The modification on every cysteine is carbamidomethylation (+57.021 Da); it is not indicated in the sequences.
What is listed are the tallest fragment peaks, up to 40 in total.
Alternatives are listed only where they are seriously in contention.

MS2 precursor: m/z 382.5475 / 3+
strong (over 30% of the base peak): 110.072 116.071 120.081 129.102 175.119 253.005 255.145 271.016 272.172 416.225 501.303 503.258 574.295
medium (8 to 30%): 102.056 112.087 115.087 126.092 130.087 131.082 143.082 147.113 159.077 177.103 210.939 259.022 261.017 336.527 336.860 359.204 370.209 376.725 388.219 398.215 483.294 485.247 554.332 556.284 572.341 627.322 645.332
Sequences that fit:
- KSATLAASGSPR, probability 99%
Modifications: none
Mass error: +0.6 ppm
Share of listed intensity explained: 60%
Bond coverage: 8 of 11
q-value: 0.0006
Neutral mass: 1144.621 Da
Order not fixed by the main ion series: K1-T4
Marked peaks: 503.258 y5, 416.225 y4, 175.119 y1, 255.145 y2-NH3, 574.295 y6, 501.303 b5, 272.172 y2, 572.341 b6, 115.087 int. AA-CO, 483.294 b5-H2O, 370.209 b4-H2O, 143.082 int. AA, 359.204 y3, 556.284 y6-H2O, 388.219 b4, 554.332 b6-H2O, 131.082 int. SA-CO, 627.322 y7-H2O, 112.087 immonium R-NH3, 398.215 y4-H2O, 159.077 int. SA, 645.332 y7, 485.247 y5-H2O

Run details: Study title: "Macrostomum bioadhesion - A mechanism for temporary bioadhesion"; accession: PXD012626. The analysed material came from Macrostomum lignano. Conditions of this sample: strain: DV1. Digested with trypsin. Fragmentation by HCD; spectra measured on Q Exactive.